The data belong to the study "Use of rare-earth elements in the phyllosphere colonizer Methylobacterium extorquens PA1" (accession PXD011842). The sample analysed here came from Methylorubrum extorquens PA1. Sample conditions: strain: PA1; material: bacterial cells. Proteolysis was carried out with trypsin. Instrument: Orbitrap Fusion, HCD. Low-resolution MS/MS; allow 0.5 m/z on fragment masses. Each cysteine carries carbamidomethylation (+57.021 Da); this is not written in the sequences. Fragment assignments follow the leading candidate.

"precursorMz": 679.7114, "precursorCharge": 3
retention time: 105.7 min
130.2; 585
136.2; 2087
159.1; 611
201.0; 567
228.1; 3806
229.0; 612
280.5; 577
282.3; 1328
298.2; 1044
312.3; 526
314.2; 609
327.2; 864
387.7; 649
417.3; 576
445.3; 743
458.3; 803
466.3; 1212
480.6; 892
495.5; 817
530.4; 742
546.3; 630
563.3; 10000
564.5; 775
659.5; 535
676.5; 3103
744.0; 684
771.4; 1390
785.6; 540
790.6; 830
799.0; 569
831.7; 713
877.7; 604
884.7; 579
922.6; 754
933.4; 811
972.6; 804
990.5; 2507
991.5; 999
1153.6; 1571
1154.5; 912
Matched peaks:
y4: 466.3
y5: 563.3
y5 2+: 282.3
y6: 676.5
y9: 933.4
y10: 990.5
y10 2+: 495.5
y11: 1153.6
b2: 228.1
b3: 327.2
b7: 771.4
b8: 884.7
y5-NH3: 546.3
y9-H2O 2+: 458.3
y10-H2O: 972.6
immonium Y: 136.2
y10 M+1: 991.5
y11 M+1: 1154.5
Best match: LNVPSIFIYGGSILPGSFR
Certainty: firm, 99%
Formula: C97H149N23O25
Calculated mass: 2036.1095 Da
Bond coverage: 9 of 18
Protein's organism: Methylorubrum extorquens
Neutral mass: 2036.112 Da